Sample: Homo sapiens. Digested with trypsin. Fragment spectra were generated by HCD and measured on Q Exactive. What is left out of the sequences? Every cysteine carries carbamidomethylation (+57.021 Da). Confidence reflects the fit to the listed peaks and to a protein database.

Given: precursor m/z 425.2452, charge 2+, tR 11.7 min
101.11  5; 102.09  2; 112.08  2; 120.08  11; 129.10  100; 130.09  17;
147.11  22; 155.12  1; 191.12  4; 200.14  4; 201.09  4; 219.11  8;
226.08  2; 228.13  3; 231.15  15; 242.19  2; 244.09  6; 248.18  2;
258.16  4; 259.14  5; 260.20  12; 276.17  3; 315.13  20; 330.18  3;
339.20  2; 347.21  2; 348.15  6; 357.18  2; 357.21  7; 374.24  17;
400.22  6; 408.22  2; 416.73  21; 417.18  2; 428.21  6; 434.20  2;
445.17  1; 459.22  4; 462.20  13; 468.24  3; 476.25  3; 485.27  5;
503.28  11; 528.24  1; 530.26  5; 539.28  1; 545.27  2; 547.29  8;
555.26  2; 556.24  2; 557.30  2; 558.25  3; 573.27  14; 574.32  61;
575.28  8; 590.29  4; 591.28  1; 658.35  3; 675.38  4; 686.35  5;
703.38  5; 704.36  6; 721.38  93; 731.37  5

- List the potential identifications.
  KFAENLK (secure)

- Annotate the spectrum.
  129.10 y1-H2O, 721.38 y6, 574.32 y5, 147.11 y1, 416.73 p-NH3^2, 315.13 AEN internal, 130.09 y1-NH3, 374.24 y3, 573.27 b5-NH3, 462.20 FAEN internal, 260.20 y2, 503.28 y4, 120.08 imm. F, 219.11 FA internal, 357.21 y3-NH3, 428.21 AENL internal, 244.09 EN internal, 348.15 FAE internal, 704.36 y6-NH3, 259.14 b2-NH3, 703.38 b6, 485.27 y4-H2O, 101.11 a1, 686.35 b6-NH3, 258.16 b2-H2O, 200.14 NL-CO internal, 201.09 AE internal, 191.12 FA-CO internal, 675.38 a6, 590.29 b5, 459.22 b4-NH3, 276.17 b2, 476.25 b4, 228.13 NL internal, 330.18 b3-NH3, 226.08 EN-H2O internal, 357.18 ENL internal, 557.30 y5-NH3, 242.19 y2-H2O, 248.18 a2, 347.21 b3

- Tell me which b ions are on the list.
  b2, b3, b4, b5 and b6.

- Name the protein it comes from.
  Hydroxyacyl-coenzyme A dehydrogenase, mitochondrial (HADH, Q16836), residues 81 to 87.